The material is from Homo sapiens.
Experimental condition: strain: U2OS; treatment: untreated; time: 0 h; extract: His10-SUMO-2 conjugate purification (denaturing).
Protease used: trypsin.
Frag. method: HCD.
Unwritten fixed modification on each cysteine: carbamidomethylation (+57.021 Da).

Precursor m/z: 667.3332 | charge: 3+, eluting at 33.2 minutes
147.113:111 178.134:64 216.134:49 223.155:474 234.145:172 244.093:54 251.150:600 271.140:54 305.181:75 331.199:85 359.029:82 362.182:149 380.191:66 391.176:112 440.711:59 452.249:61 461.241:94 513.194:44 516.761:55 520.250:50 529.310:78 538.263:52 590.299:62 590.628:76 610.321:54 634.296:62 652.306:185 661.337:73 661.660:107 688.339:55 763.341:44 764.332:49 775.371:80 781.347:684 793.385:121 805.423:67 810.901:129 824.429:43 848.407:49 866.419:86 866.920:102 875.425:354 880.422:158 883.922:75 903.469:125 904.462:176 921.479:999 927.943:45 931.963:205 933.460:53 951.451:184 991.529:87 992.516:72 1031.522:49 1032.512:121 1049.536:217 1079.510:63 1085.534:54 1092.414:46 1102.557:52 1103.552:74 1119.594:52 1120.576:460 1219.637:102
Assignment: HLEGTNEVAQPSREFASK
Estimated confidence: confident
Other candidates: none in contention
Mods: none; Formula: C85H134N26O30; Calculated monoisotopic mass: 1998.9759 Da; Mass error: +0.9 ppm; Neutral mass: 1998.978 Da
Annotation:
| m/z | ion |
|---|---|
| 147.113 | y1+ |
| 216.134 | y2-H2O+ |
| 223.155 | a2+ |
| 234.145 | y2+ |
| 244.093 | int NE |
| 251.150 | b2+ |
| 305.181 | y3+ |
| 362.182 | b3-H2O+ |
| 380.191 | b3+ |
| 391.176 | b7++ |
| 440.711 | b8++ |
| 452.249 | y4+ |
| 461.241 | y8++ |
| 516.761 | y9-NH3++ |
| 520.250 | b5-H2O+ |
| 538.263 | b5+ |
| 610.321 | y11++ |
| 634.296 | b6-H2O+ |
| 652.306 | b6+ |
| 661.660 | prec-NH3+++ |
| 688.339 | int PSREFA |
| 763.341 | b7-H2O+ |
| 781.347 | b7+ |
| 810.901 | y15++ |
| 824.429 | y7+ |
| 848.407 | b15++ |
| 866.419 | y16-H2O++ |
| 866.920 | y16-NH3++ |
| 875.425 | y16++ |
| 880.422 | b8+ |
| 883.922 | b16++ |
| 903.469 | y8-H2O+ |
| 904.462 | y8-NH3+ |
| 921.479 | y8+ |
| 931.963 | y17++ |
| 951.451 | b9+ |
| 1031.522 | y9-H2O+ |
| 1032.512 | y9-NH3+ |
| 1049.536 | y9+ |
| 1079.510 | b10+ |
| 1102.557 | y10-H2O+ |
| 1103.552 | y10-NH3+ |
| 1120.576 | y10+ |
| 1219.637 | y11+ |